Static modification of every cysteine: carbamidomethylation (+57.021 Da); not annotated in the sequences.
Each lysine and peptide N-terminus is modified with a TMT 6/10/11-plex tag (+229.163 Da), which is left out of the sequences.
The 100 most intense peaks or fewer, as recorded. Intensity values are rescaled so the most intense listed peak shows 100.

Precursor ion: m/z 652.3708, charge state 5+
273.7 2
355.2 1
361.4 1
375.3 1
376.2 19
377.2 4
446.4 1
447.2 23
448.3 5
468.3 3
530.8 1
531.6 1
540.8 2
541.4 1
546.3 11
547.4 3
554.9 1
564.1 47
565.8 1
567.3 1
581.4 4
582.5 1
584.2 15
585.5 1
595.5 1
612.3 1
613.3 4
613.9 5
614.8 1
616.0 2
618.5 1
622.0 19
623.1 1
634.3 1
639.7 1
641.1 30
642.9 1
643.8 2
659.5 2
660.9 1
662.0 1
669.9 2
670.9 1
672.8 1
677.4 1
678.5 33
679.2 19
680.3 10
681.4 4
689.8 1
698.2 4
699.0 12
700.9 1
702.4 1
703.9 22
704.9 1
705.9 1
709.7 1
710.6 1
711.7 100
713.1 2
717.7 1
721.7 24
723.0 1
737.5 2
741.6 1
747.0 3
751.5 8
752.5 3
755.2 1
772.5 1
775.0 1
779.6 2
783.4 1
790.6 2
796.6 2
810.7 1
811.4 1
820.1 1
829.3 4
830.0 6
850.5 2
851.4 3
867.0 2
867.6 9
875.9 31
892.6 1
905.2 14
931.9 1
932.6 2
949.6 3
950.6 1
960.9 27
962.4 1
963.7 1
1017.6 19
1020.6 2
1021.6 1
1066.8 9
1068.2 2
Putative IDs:
- AFSEADM[Oxidation]ERPLQELGLVPSAVLIVAK (0.99)
Calculated mass: 3256.8147 Da
Explained peaks: [(711.7, "y18+++"), (564.1, "y9++ or b8++"), (875.9, "b13++"), (960.9, "b15++"), (447.2, "y2"), (376.2, "y1"), (546.3, "y3"), (1066.8, "y18++ or b17++"), (377.2, "y1 M+1"), (547.4, "y3 M+1"), (669.9, "y11++"), (659.5, "y4"), (850.5, "b6")]

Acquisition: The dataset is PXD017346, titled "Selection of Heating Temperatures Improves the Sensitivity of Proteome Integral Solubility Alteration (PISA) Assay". Sample: Homo sapiens. Proteins were subjected to digestion with trypsin. Fragment spectra were generated by CID and measured on Orbitrap Fusion. Fragment tolerance: 0.5 m/z.